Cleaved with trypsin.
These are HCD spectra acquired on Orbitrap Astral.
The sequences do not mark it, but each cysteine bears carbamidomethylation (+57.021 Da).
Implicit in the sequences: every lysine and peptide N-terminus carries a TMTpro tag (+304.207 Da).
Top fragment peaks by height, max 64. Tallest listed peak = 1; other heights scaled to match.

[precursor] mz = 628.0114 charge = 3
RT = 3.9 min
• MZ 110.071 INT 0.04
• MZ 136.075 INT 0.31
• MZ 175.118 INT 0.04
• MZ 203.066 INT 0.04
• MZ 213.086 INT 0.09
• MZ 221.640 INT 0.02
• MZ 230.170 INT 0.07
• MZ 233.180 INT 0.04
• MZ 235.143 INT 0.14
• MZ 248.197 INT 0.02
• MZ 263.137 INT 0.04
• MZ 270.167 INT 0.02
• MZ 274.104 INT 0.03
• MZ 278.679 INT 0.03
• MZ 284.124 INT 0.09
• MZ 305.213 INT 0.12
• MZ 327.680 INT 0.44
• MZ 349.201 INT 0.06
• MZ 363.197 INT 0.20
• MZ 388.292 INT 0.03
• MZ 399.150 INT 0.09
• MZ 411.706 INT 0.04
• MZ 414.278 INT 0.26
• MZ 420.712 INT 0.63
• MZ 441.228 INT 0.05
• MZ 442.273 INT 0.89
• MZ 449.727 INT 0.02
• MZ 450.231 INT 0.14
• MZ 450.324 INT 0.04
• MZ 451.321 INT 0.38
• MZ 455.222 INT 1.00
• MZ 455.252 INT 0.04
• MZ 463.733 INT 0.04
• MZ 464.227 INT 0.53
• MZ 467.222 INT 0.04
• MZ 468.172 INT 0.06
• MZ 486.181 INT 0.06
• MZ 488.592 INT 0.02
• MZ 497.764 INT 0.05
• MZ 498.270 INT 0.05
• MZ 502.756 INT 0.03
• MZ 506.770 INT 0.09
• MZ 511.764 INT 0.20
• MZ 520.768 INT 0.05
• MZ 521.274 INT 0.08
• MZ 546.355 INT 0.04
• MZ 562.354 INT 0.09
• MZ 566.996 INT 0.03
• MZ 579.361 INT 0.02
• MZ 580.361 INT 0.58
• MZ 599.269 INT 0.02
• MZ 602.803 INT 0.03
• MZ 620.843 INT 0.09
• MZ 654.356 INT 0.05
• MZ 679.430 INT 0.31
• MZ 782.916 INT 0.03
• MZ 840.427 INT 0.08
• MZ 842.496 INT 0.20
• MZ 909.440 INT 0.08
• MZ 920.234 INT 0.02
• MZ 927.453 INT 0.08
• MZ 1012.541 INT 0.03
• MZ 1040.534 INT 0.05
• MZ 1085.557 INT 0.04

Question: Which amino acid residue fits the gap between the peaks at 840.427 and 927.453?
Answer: The difference is 87.026, which corresponds to serine (S), residue mass 87.032.

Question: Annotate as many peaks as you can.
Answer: b(6)-H2O++ 455.222, b(1)+ 442.273, b(5)++ 420.712, y(2)+ 580.361, b(6)++ 464.227, b(3)++ 327.680, y(1)+ 451.321, Imm-Y 136.075, y(3)+ 679.430, a(1)+ 414.278, y(4)+ 842.496, b(4)++ 363.197, b(7)-H2O++ 511.764, int(YV-CO) 235.143, tag ion 305.213, int(PD) 213.086, y(2)-H2O+ 562.354, int(PDA) 284.124, int(PDAD) 399.150, b(6)-H2O+ 909.440, b(5)+ 840.427, b(6)+ 927.453, int(PDADS) 486.181, b(7)+ 1040.534, b(7)++ 520.768, b(3)+ 654.356, int(DS) 203.066, int(YV) 263.137, Imm-H 110.071, b(5)-H2O++ 411.706, int(ADS) 274.104, a(7)+ 1012.541, b(1)++ 221.640, int(PDADSL) 599.269, b(2)++ 270.167

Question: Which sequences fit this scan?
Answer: HPDADSLYVEK
Est. probability: 99%

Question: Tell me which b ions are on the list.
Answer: b1, b2, b3, b4, b5, b6 and b7.

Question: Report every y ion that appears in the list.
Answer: y1, y2, y3 and y4.

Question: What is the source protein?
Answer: Tyrosine--tRNA ligase, cytoplasmic (YARS1, P54577), residues 381 to 391.